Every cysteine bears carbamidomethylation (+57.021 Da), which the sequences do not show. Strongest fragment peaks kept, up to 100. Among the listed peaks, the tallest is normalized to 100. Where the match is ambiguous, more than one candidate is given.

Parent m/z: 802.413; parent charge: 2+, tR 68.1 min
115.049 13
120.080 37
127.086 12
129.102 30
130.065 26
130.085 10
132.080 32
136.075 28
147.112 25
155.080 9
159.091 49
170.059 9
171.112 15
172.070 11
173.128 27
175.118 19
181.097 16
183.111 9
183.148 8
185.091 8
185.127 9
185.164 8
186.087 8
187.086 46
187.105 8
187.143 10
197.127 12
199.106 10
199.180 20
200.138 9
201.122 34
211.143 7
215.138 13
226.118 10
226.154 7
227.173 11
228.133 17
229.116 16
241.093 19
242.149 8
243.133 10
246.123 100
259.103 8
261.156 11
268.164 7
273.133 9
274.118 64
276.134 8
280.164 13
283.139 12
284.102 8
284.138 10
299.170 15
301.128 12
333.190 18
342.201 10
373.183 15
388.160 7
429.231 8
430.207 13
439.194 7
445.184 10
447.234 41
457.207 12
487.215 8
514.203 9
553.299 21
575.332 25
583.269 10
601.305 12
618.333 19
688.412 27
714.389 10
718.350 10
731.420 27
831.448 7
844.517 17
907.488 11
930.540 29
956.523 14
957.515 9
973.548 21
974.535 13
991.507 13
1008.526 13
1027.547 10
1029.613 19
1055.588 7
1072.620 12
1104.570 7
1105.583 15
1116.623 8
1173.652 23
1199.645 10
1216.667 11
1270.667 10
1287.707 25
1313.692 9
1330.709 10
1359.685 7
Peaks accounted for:
ion	m/z
y1+ +K	147.112
y2+ +W	333.190
y3+ +N	447.234
y4+ +K[Carbamyl]	618.333
y5+ +L	731.420
y7+ +EI	973.548
y8+ +V	1072.620
y10+ +GS	1216.667
y11+ +N	1330.709
b2+ +SW	274.118
b3+ +N	388.160
b4+ +G	445.184
y1-H2O+	129.102
y1-NH3+	130.085
y3-NH3+	430.207
y4-NH3+	601.305
y5-NH3+	714.389
y7-NH3+	956.523
y8-NH3+	1055.588
y10-NH3+	1199.645
y11-NH3+	1313.692
b5-H2O+	514.203
a2+	246.123
internal NGS-H2O	241.093
internal NGS	259.103
internal VEI	342.201
internal SVEI	429.231
imm(W)	159.091
What it could be:
  SWNGSVEILK[Carbamyl]NWK (0.90)
Modifications: carbamylation on K10; Formula: C73H110N20O21; Backbone bonds with an ion: 10 of 12; Protein's organism: Homo sapiens; Neutral mass: 1602.811 Da

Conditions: Species of origin: Homo sapiens. Saliva from people presenting with symptoms suggestive of tuberculosis was profiled by label-free shotgun proteomics to find candidate diagnostic protein biomarkers. Eleven confirmed TB cases were age-matched with eleven patients with other respiratory diseases, and pooled TB and non-TB samples were also run. Experimental condition: material: saliva. Digested with trypsin. MS2 spectra: HCD, acquired on Q Exactive.